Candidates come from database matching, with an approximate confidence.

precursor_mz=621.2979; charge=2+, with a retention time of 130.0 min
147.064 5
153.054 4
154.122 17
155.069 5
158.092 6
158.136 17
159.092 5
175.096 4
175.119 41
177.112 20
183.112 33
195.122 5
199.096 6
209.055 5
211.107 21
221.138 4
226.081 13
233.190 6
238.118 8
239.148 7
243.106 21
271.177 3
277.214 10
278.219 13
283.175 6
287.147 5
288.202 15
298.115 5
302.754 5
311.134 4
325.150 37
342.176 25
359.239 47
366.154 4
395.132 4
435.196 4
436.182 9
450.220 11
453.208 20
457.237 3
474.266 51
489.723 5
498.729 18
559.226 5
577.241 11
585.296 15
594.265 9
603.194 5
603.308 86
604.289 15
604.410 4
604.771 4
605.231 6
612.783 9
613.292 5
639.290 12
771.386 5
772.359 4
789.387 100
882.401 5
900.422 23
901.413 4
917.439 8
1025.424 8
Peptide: [Gln->pyro-Glu]-QVNQWEDALR [almost certain, 99%]
Calculated mass: 1240.5836 Da | Cleavages seen: 8 of 9 | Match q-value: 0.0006 | Source protein: Intraflagellar transport protein 172 (IFT172, Q5DM57)
Ion assignments: 175.12 -> y1 | 288.20 -> y2 | 359.24 -> y3 | 474.27 -> y4 | 603.31 -> y5 | 789.39 -> y6 | 917.44 -> y7 | 211.11 -> b2 | 325.15 -> b3 | 453.21 -> b4 | 639.29 -> b5 | 158.09 -> y1-NH3 | 271.18 -> y2-NH3 | 457.24 -> y4-NH3 | 585.30 -> y5-H2O | 772.36 -> y6-NH3 | 900.42 -> y7-NH3 | 450.22 -> y7-H2O^2 | 435.20 -> b4-H2O | 436.18 -> b4-NH3 | 183.11 -> a2 | 612.78 -> precursor-NH3^2 | 243.11 -> int NQ | 342.18 -> int VNQ | 159.09 -> imm. W

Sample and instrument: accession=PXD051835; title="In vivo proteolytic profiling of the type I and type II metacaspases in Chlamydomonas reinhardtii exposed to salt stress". Sample origin: Chlamydomonas reinhardtii. The sample: material: cells; extract: N-terminal peptides enriched by strong cation exchange; mix: wild type (light label) and metacaspase mutant (heavy label). Proteolytic enzyme: trypsin. Which instrument and fragmentation? Q Exactive HF and HCD.